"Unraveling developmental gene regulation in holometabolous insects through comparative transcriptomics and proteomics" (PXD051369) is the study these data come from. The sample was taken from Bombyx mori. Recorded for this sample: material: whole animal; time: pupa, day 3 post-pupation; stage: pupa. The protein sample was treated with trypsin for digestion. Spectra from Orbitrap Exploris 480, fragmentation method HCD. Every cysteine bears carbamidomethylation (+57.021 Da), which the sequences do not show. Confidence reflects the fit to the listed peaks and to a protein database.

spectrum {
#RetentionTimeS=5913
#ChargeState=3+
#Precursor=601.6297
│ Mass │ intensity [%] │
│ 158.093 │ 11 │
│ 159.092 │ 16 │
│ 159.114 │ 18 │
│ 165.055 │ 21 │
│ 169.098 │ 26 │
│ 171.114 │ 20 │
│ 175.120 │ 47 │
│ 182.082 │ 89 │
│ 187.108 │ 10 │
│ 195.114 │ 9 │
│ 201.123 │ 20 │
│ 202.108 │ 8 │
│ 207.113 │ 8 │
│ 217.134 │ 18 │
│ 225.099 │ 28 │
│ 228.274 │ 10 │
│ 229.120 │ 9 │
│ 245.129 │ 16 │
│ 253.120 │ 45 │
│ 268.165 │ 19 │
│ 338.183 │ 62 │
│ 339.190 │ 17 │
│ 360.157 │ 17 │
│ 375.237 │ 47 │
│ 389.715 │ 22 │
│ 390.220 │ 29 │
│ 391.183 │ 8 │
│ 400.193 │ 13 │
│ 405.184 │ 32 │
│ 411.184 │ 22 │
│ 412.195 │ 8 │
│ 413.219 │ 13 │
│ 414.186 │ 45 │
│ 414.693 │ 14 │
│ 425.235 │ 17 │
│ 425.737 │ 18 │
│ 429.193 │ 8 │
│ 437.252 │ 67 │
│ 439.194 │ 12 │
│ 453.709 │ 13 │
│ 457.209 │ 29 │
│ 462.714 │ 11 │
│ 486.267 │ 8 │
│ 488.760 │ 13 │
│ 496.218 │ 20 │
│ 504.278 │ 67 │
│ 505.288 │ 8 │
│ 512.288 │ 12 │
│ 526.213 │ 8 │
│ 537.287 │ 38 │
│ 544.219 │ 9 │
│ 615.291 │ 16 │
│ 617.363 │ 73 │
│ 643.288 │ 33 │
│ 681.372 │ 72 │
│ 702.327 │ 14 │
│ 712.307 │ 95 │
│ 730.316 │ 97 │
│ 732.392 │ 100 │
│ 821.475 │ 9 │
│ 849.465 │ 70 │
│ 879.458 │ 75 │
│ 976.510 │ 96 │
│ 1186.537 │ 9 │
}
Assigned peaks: 175.120 -> y1, 375.237 -> y3, 504.278 -> y4, 617.363 -> y5, 732.392 -> y6, 879.458 -> y7, 976.510 -> y8, 488.760 -> y8²⁺, 537.287 -> y9²⁺, 187.108 -> b2, 439.194 -> b4, 496.218 -> b5, 643.288 -> b6, 730.316 -> b7, 414.186 -> b8²⁺, 462.714 -> b9²⁺, 158.093 -> y1-NH3, 486.267 -> y4-H2O, 169.098 -> b2-H2O, 712.307 -> b7-H2O, 405.184 -> b8-H2O²⁺, 453.709 -> b9-H2O²⁺, 159.114 -> a2, 615.291 -> a6, 702.327 -> a7, 195.114 -> PP internal, 201.123 -> SL internal, 217.134 -> PF-CO internal, 229.120 -> DL internal, 245.129 -> PF internal, 360.157 -> PFD internal, 457.209 -> PPFD internal
Ranked matches:
#1 SVDHGFSPPFDLESLR [high]
Mods: none
Formula: C81H119N21O26
Theoretical neutral mass: 1801.8635 Da
Precursor mass error: +2.1 ppm
Cleavages seen: 12 of 15
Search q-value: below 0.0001
Observed mass: 1801.867 Da
Order taken from the database: S1-V2, D3-H4, S14-L15